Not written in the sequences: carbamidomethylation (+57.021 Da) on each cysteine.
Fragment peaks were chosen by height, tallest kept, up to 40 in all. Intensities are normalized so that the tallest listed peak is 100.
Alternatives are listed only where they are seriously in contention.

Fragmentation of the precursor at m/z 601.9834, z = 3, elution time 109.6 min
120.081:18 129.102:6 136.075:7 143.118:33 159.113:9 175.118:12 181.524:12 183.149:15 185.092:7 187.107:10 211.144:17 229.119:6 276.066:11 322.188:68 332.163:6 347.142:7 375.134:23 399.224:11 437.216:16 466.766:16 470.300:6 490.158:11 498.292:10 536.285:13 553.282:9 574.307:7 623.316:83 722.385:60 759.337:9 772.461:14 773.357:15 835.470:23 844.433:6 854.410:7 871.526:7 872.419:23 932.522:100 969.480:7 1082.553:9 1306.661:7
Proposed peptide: GILDVCDVPLVSVDFR
Assignment confidence: 99%
Competing matches: -
Modified residues: only the fixed ones | Calculated monoisotopic mass: 1802.9237 Da | Precursor mass error: +2.6 ppm | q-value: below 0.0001 | Precursor neutral mass: 1802.928 Da
Interpreted peaks:
120.081 18 imm. F
129.102 6 unknown
136.075 7 unknown
143.118 33 a2
159.113 9 int(VS-28)
175.118 12 y1
181.524 12 unknown
183.149 15 int(PL-28)
185.092 7 unknown
187.107 10 int(VS)
211.144 17 int(PL)
229.119 6 int(LD)
276.066 11 int(CD)
322.188 68 y2
332.163 6 unknown
347.142 7 unknown
375.134 23 int(DVC)
399.224 11 b4
437.216 16 y3
466.766 16 y8^2
470.300 6 a5
490.158 11 int(DVCD)
498.292 10 b5
536.285 13 y4
553.282 9 unknown
574.307 7 unknown
623.316 83 y5
722.385 60 y6
759.337 9 unknown
772.461 14 unknown
773.357 15 b7
835.470 23 y7
844.433 6 unknown
854.410 7 b8-18
871.526 7 unknown
872.419 23 b8
932.522 100 y8
969.480 7 b9
1082.553 9 b10
1306.661 7 y11

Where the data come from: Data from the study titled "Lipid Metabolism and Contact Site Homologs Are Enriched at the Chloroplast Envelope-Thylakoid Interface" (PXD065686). Sample origin: Lathyrus oleraceus. The sample: material: chloroplast membrane fraction; extract: sucrose gradient membrane fraction, in-gel tryptic digest. Digestion enzyme: trypsin. The instrument was Orbitrap Eclipse.